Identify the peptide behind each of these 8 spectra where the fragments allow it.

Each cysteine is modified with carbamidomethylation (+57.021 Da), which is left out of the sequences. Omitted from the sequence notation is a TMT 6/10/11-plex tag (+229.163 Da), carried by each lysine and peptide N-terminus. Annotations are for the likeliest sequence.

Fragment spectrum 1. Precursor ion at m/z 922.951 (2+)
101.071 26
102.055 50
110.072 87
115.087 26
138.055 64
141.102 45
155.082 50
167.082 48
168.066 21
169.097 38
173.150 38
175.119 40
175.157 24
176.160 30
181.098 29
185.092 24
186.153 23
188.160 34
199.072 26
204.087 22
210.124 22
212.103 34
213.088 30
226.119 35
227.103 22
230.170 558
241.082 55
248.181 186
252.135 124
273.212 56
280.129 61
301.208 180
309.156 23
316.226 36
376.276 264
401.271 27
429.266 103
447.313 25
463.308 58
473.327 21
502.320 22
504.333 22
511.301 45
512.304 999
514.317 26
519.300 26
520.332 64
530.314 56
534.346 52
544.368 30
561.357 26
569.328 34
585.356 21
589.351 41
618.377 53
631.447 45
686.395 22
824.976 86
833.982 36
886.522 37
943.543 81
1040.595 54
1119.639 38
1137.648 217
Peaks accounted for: 376.276 is y1, 463.308 is y2, 520.332 is y3, 301.208 is b1, 429.266 is b2, 502.320 is y3-H2O, 589.351 is y4-H3PO4, 886.522 is y7-H3PO4, 943.543 is y8-H3PO4, 1040.595 is y9-H3PO4, 1137.648 is y10-H3PO4, 569.328 is y10-H3PO4^2+, 512.304 is b3-H3PO4, 273.212 is a1, 401.271 is a2, 155.082 is int(PG), 167.082 is int(PS-H2O), 185.092 is int(PS), 252.135 is int(PPG), 101.071 is imm. Q, 230.170 is cleaved tag
Best match: AQT(ph)PPGPSLS(ph)GSK
Estimated confidence: very likely, 90%
Not ruled out: AQT(ph)PPGPS(ph)LSGSK, long shot, 10%

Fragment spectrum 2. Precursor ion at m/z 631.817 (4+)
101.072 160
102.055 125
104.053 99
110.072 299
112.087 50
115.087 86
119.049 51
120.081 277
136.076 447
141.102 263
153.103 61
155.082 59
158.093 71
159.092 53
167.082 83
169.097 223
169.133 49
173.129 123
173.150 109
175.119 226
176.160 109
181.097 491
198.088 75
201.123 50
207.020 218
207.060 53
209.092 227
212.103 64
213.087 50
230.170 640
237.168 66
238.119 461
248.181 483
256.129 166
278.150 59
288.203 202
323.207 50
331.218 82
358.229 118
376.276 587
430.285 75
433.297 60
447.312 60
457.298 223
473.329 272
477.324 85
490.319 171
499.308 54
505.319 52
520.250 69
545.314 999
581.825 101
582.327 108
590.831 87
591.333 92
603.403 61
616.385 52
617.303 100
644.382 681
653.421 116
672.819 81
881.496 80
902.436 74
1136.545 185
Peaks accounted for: none made
Best match: unassigned

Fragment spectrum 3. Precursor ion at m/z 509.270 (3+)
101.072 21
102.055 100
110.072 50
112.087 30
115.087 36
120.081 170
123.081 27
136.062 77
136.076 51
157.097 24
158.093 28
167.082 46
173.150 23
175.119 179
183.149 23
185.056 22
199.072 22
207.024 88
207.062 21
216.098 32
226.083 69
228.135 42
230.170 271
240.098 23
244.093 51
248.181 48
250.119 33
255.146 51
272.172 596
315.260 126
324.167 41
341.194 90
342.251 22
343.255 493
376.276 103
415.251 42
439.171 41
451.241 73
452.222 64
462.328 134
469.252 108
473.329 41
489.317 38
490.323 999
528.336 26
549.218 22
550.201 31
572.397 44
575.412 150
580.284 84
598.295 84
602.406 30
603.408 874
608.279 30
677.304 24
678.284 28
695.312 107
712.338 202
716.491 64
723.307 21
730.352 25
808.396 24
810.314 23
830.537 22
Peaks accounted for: 175.119 is y1, 272.172 is y2, 439.171 is y3, 810.314 is y6, 343.255 is b1, 490.323 is b2, 603.408 is b3, 716.491 is b4, 830.537 is b5, 158.093 is y1-NH3, 255.146 is y2-NH3, 341.194 is y3-H3PO4, 469.252 is y4-H3PO4, 549.218 is y4-H2O, 550.201 is y4-NH3, 598.295 is y5-H3PO4, 712.338 is y6-H3PO4, 315.260 is a1, 462.328 is a2, 575.412 is a3, 216.098 is int(NE-CO), 226.083 is int(NE-H2O), 228.135 is int(IN), 244.093 is int(NE), 101.072 is imm. Q, 102.055 is imm. E, 112.087 is imm. R-NH3, 120.081 is imm. F, 230.170 is cleaved tag
Best match: LFLINEQS(ph)PR
Estimated confidence: near certain, 99%

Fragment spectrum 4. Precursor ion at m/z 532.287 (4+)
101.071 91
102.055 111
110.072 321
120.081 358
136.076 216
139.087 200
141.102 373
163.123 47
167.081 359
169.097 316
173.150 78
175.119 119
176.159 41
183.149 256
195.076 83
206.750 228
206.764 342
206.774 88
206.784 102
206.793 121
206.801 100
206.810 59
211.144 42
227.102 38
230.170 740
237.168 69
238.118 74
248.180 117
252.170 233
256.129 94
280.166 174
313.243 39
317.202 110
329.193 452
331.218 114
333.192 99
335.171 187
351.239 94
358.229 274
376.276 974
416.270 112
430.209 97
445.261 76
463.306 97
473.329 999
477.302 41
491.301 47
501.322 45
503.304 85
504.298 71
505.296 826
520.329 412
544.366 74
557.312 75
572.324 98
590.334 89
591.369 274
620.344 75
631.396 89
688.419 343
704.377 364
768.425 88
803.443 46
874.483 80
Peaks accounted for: none made
Best match: no confident match

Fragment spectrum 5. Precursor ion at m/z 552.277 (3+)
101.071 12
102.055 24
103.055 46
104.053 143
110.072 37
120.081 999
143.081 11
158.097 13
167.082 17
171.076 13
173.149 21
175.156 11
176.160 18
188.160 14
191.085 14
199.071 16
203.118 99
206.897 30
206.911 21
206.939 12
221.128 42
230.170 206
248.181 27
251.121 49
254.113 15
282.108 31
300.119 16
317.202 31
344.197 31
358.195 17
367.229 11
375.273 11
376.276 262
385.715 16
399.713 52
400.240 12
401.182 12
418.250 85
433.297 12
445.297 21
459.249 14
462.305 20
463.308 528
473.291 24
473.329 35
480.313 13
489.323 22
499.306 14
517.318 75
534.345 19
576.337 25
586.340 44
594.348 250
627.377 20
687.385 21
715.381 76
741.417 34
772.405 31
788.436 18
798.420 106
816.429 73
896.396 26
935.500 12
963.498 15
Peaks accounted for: 376.276 is y1, 463.308 is y2, 594.348 is y3, 741.417 is y4, 317.202 is b1, 418.250 is b2, 517.318 is b3, 445.297 is y2-H2O, 576.337 is y3-H2O, 400.240 is b2-H2O, 499.306 is b3-H2O, 586.340 is b4-H3PO4, 715.381 is b5-H3PO4, 816.429 is b6-H3PO4, 896.396 is b6-H2O, 963.498 is b7-H3PO4, 489.323 is a3, 102.055 is imm. E, 104.053 is imm. M, 120.081 is imm. F, 230.170 is cleaved tag
Best match: STVS(ph)ETFMSK
Estimated confidence: near certain, 98%

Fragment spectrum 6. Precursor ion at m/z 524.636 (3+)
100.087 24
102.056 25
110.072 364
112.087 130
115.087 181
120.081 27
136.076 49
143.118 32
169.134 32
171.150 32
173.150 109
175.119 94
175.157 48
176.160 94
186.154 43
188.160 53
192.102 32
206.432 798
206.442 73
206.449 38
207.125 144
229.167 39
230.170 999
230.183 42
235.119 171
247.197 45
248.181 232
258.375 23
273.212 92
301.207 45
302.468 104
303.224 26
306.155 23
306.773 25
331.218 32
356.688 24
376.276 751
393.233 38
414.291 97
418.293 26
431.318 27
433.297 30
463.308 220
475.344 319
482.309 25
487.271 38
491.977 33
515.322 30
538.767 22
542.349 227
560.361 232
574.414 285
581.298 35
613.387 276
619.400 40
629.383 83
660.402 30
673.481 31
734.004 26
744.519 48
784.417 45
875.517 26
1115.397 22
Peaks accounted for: 376.276 is y1, 475.344 is y2, 574.414 is y3, 673.481 is y4, 744.519 is y5, 331.218 is b1, 487.271 is b3-H3PO4, 303.224 is a1, 491.977 is p-H3PO4^3+, 112.087 is imm. R-NH3, 230.170 is cleaved tag
Best match: TS(ph)SSRAVVVK
Estimated confidence: toss-up, 60%
Not ruled out: TSS(ph)SRAVVVK, long shot, 25%; TSSS(ph)RAVVVK, long shot, 10%

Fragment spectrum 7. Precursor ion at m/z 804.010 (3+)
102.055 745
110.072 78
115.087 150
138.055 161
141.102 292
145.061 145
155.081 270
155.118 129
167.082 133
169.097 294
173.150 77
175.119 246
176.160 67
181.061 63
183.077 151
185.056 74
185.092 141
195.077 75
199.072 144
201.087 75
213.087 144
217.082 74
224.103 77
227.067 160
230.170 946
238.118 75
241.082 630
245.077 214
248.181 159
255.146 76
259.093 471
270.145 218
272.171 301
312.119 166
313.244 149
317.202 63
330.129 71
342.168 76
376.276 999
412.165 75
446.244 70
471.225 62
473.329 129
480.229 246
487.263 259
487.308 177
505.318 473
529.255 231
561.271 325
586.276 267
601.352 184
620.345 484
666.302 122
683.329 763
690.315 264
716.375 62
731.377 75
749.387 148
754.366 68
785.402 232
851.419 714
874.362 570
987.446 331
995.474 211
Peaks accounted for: 175.119 is y1, 272.171 is y2, 529.255 is y4, 586.276 is y5, 683.329 is y6, 342.168 is y6^2+, 754.366 is y7, 851.419 is y8, 995.474 is y10, 317.202 is b1, 446.244 is b2, 561.271 is b3, 690.315 is b4, 255.146 is y2-NH3, 666.302 is y6-NH3, 874.362 is b6-H3PO4, 987.446 is b7-H3PO4, 312.119 is int(EEA-H2O), 330.129 is int(EEA), 412.165 is int(PGPC), 102.055 is imm. E, 230.170 is cleaved tag
Best match: SEDEDS(ph)LEEAGSPAPGPCPR via the M+1 peak
Estimated confidence: very likely, 95%

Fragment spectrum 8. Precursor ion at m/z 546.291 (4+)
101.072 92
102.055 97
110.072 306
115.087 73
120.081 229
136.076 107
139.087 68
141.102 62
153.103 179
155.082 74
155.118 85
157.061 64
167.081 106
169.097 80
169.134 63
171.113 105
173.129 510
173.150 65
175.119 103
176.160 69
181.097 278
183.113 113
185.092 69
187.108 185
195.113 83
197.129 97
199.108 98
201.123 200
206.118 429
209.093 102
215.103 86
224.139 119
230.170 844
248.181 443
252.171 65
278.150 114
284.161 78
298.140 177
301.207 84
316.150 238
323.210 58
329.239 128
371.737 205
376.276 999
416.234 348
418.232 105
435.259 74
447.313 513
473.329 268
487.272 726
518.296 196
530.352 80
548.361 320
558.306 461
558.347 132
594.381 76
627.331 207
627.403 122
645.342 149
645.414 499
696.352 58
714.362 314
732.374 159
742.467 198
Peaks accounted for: 376.276 is y1, 447.313 is y2, 548.361 is y3, 645.414 is y4, 323.210 is y4^2+, 742.467 is y5, 371.737 is y5^2+, 301.207 is b1, 416.234 is b2, 487.272 is b3, 558.306 is b4, 645.342 is b5, 732.374 is b6, 530.352 is y3-H2O, 627.403 is y4-H2O, 627.331 is b5-H2O, 714.362 is b6-H2O, 171.113 is int(PT-CO), 173.129 is int(SL-CO), 181.097 is int(PT-H2O), 183.113 is int(SL-H2O), 187.108 is int(VD-CO), 195.113 is int(PP), 199.108 is int(PT), 201.123 is int(SL), 215.103 is int(VD), 298.140 is int(TVD-H2O), 316.150 is int(TVD), 230.170 is cleaved tag
Best match: ADAASSLTVDVT(ph)PPTAK
Estimated confidence: toss-up, 55%
Not ruled out: ADAASSLT(ph)VDVTPPTAK, long shot, 35%

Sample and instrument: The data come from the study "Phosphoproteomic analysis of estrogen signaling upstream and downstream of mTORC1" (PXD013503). The sample originates from Homo sapiens. Cells digested with trypsin, TMT-labelled, phosphopeptide-enriched and fractionated; LC-MS/MS on a Q Exactive. The peptides were measured on Q Exactive.